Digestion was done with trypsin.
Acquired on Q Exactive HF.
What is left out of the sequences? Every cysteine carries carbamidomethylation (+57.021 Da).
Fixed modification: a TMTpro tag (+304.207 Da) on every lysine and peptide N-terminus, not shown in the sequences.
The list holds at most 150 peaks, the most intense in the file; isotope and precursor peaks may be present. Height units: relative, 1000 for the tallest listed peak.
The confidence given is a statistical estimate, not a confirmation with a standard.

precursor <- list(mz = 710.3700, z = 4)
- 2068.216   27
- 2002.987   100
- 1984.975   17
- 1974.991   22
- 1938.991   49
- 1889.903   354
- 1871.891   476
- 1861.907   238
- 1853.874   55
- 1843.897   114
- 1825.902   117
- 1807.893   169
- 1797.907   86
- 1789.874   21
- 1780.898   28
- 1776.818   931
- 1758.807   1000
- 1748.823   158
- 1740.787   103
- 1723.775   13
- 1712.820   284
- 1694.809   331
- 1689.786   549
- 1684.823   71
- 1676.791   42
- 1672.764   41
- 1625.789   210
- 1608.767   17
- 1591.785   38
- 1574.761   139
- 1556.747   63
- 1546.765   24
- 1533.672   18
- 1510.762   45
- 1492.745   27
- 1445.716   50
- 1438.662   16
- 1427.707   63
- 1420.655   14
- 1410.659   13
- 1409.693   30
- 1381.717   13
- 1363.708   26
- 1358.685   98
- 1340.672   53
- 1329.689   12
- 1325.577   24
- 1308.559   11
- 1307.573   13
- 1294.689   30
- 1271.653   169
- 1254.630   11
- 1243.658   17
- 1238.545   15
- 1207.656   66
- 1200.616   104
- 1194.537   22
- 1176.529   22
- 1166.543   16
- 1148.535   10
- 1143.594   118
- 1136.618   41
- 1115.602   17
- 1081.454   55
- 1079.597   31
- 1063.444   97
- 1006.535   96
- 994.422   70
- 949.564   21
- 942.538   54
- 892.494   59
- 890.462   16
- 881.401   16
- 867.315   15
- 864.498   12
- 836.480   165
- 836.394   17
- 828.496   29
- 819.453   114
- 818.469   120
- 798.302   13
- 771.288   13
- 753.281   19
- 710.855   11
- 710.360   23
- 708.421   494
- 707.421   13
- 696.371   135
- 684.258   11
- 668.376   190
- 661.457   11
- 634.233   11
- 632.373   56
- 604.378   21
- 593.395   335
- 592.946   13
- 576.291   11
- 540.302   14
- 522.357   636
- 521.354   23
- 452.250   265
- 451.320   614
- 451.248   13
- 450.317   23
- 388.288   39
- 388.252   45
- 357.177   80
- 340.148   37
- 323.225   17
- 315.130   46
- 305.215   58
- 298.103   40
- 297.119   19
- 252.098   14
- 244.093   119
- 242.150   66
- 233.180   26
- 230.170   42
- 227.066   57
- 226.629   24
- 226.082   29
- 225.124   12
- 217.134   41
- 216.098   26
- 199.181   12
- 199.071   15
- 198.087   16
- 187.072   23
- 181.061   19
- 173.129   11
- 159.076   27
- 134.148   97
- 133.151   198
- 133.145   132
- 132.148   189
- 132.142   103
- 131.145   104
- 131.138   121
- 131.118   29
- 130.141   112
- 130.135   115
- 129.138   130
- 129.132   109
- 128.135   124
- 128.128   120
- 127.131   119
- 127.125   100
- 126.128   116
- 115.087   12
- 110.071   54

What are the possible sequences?
M[Oxidation]PFPVNHGASSEDSLLQDAAK - secure, 99%

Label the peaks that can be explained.
451.320 = y1 +K, 522.357 = y2 +A, 593.395 = y3 +A, 708.421 = y4 +D, 836.480 = y5 +Q, 949.564 = y6 +L, 452.250 = b1 +M[Oxidation], 696.371 = b3 +PF, 892.494 = b5 +PV, 1006.535 = b6 +N, 1143.594 = b7 +H, 1200.616 = b8 +G, 1271.653 = b9 +A, 1358.685 = b10 +S, 1445.716 = b11 +S, 1574.761 = b12 +E, 1689.786 = b13 +D, 1776.818 = b14 +S, 1889.903 = b15 +L, 2002.987 = b16 +L, 818.469 = y5-18, 819.453 = y5-17, 632.373 = b3-64, 828.496 = b5-64, 942.538 = b6-64, 1079.597 = b7-64, 1136.618 = b8-64, 1207.656 = b9-64, 1254.630 = b9-17, 1294.689 = b10-64, 1340.672 = b10-18, 1381.717 = b11-64, 1427.707 = b11-18, 1510.762 = b12-64, 1556.747 = b12-18, 1625.789 = b13-64, 1672.764 = b13-17, 836.394 = b13-18^2+, 1712.820 = b14-64, 1758.807 = b14-18, 1825.902 = b15-64, 1871.891 = b15-18, 1938.991 = b16-64, 1984.975 = b16-18, 668.376 = a3, 864.498 = a5, 1115.602 = a7, 1243.658 = a9, 1546.765 = a12, 1748.823 = a14, 1861.907 = a15, 1974.991 = a16, 159.076 = int AS, 187.072 = int DA, 198.087 = int GAS-18, 216.098 = int GAS, 242.150 = int LQ, 244.093 = int QD, 315.130 = int QDA, 357.177 = int LQD, 576.291 = int PVNHGA, 110.071 = imm(H), 305.215 = cleaved tag, 126.128 = reporter ion, 127.125 = reporter ion, 127.131 = reporter ion, 128.128 = reporter ion, 128.135 = reporter ion, 129.132 = reporter ion, 129.138 = reporter ion, 130.135 = reporter ion, 130.141 = reporter ion, 131.138 = reporter ion, 131.145 = reporter ion, 132.142 = reporter ion, 132.148 = reporter ion, 133.145 = reporter ion, 133.151 = reporter ion, 134.148 = reporter ion